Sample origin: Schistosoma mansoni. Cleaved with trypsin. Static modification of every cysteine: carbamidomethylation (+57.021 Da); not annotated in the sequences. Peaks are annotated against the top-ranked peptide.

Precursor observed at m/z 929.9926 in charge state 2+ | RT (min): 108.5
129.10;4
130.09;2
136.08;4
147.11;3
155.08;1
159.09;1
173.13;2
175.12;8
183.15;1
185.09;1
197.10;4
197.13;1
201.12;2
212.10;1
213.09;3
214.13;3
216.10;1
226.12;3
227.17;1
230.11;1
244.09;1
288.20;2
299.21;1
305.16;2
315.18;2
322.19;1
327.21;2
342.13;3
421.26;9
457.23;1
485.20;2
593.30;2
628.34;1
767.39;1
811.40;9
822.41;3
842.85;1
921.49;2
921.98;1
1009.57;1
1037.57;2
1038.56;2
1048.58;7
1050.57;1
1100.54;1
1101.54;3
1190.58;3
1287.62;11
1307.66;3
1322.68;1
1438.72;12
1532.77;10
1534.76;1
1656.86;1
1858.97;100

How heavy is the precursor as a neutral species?
1857.971 Da; that is (m/z − 1.00728) times 2.

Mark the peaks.
y1 175.12
y2 322.19
y3 421.26
y5 593.30
y7 822.41
y9 1048.58
y12 1307.66
y14 1532.77
b2 214.13
b3 327.21
b8 811.40
b10 1037.57
b14 1438.72
y2-17 305.16
b2-17 197.10
a3 299.21
a10 1009.57
precursor 1858.97
internal PQGSD 485.20

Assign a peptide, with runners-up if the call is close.
GRIPQGSDLLTQGDVFR
P(correct): 0.99

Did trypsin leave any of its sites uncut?
1 left uncut: after R2.